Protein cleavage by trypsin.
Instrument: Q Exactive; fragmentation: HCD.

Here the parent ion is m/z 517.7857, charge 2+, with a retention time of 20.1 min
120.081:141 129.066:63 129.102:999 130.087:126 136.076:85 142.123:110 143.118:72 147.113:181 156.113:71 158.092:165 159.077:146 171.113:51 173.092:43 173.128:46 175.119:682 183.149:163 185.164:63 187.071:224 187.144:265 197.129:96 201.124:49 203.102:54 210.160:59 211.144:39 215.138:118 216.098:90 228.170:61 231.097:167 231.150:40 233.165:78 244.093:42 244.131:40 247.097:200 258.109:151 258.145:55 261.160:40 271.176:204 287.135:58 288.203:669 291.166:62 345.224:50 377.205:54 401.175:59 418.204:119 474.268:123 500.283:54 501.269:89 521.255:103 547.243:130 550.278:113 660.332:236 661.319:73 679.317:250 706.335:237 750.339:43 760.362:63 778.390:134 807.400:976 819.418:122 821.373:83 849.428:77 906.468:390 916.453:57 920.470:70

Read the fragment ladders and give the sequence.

Precursor m/z 517.7857 at 2+ works out to 1033.557 Da neutral mass.

y-ion series, C-terminus onward, starting at 19.018 (water plus a proton):
y1 175.119: +156.101 = R
y3 418.204: +243.085 = maybe D + Q, or E + N, or G + W; order not shown
y4 547.243: +129.039 = E
y5 660.332: +113.089 = L/I
y6 807.400: +147.068 = F
y7 906.468: +99.068 = V
Remainder from the last y ion to MH+: 128.10 = K

Reading, N- to C-terminus: KVFLE<gap 243.085>R (unresolved stretches are given as masses). Any L could be I.

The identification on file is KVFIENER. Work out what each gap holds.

- NE: calculated 243.086, observed 243.085
Whole peptide: calculated 1033.556 Da, measured 1033.557.

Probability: 99%
Annotation: y6 (807.400), y1 (175.119), y7 (906.468), y5 (660.332), y1-NH3 (158.092), immonium F (120.081), y4 (547.243), y3 (418.204), b2 (228.170), b2-H2O (210.160), y3-NH3 (401.175), y2-NH3 (287.135), b2-NH3 (211.144)